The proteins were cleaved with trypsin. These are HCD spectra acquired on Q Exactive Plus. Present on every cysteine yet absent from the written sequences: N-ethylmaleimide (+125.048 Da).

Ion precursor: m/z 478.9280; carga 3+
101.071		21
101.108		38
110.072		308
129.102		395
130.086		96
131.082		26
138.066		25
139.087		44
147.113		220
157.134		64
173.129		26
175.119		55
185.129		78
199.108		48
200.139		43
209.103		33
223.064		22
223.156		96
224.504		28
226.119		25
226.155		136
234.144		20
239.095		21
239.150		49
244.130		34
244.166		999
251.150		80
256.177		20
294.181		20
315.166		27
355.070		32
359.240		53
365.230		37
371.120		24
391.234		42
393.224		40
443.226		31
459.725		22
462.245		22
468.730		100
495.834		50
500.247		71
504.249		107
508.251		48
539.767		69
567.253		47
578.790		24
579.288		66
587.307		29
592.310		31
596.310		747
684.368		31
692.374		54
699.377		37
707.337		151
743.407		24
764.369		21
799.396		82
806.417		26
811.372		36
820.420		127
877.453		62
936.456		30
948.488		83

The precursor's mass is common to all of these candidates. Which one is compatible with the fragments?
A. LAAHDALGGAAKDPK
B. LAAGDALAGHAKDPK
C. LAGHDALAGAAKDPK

Option A, LAAHDALGGAAKDPK.

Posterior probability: 99%
Ion assignments:
147.113: y1 +K
244.166: y2 +P
743.407: y8
185.129: b2 +LA
393.224: b4 +AH
508.251: b5 +D
579.288: b6 +A
692.374: b7 +L
806.417: b9 +GG
877.453: b10 +A
948.488: b11 +A
596.310: b13²⁺ +KD
129.102: y1-H2O
130.086: y1-NH3
226.155: y2-H2O
587.307: b13-H2O²⁺
157.134: a2
365.230: a4
200.139: internal-AK
209.103: internal-AH
244.130: internal-KD
315.166: internal-AKD
101.108: imm K
110.072: imm H